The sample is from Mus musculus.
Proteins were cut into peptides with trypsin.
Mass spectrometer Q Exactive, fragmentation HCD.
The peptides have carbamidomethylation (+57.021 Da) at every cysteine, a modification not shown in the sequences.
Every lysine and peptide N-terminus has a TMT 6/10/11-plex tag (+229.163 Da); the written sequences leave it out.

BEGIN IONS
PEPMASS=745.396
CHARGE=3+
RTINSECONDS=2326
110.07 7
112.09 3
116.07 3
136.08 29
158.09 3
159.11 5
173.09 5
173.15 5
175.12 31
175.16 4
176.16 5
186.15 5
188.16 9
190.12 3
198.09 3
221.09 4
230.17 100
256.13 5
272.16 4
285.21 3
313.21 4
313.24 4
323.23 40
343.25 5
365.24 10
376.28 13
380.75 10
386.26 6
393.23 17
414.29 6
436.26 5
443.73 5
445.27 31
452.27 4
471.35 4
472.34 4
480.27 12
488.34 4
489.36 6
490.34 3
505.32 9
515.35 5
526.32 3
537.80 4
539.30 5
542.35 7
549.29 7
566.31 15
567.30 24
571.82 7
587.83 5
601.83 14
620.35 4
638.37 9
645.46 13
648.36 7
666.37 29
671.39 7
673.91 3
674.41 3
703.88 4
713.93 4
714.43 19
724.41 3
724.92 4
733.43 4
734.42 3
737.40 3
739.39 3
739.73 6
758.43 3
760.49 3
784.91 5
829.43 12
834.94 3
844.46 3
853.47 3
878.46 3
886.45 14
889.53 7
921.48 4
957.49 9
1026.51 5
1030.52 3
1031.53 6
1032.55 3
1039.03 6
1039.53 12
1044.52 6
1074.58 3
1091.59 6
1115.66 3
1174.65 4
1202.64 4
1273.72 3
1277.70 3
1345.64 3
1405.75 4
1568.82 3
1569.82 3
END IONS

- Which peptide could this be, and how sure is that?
  YSSVYGASVSDEDLKR
Probability: 99%

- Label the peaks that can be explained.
  112.09 imm R-17, 136.08 imm Y, 158.09 y1-17, 175.12 y1, 221.09 int(YG), 230.17 tag ion, 323.23 y3^2, 365.24 a1, 380.75 y4^2, 393.23 b1, 436.26 y5-18^2, 445.27 y5^2, 452.27 a2, 471.35 int(LK), 480.27 b2, 515.35 y2-17, 539.30 a3, 549.29 b3-18, 567.30 b3, 638.37 a4, 645.46 y3, 648.36 b4-18, 666.37 b4, 739.39 precursor-18^3, 739.73 precursor-17^3, 760.49 y4, 784.91 y12^2, 829.43 b5, 886.45 b6, 889.53 y5, 921.48 y15^2, 957.49 b7, 1026.51 b8-18, 1044.52 b8, 1091.59 y7, 1277.70 y9, 1345.64 b11, 1405.75 y11, 1568.82 y12, 1569.82 y12 iso1

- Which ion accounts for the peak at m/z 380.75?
  That peak, m/z 380.75, is y4^2: the last 4 residues (DLKR), charge 2+.

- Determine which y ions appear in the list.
  y1, y3, y4, y5, y7, y9, y11, y12 and y15.

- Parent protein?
  MICOS complex subunit Mic19 (Chchd3, Q9CRB9), residues 49 to 64.